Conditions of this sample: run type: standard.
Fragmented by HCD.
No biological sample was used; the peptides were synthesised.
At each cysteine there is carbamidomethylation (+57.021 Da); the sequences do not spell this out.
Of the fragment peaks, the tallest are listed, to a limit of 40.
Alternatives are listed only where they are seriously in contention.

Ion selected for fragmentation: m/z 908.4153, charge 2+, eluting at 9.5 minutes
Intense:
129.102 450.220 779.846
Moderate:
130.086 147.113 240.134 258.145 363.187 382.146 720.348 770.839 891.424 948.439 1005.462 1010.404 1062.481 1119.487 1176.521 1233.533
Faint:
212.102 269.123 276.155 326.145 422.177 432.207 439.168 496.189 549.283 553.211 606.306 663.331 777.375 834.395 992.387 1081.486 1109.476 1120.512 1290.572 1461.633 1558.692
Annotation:
mz,ion
147.113,y1
276.155,y2
363.187,y3
450.220,y4
549.283,y5
606.306,y6
663.331,y7
720.348,y8
777.375,y9
834.395,y10
891.424,y11
948.439,y12
1005.462,y13
1062.481,y14
1176.521,y16
1233.533,y17
1290.572,y18
1461.633,y21
1558.692,y22
779.846,y22^2
258.145,b2
770.839,b22^2
129.102,y1-H2O
130.086,y1-NH3
432.207,y4-H2O
240.134,b2-H2O
212.102,internal-PGG
269.123,internal-PGGG
326.145,internal-PGGGG
Peptide call: KEPGGGGGGGGGGGGGGGGVSSEK (confident, 99%)
Theoretical neutral mass: 1814.8143 Da; Explained intensity: 82%; Precursor neutral mass: 1814.816 Da; Order not shown by the fragments: K1-E2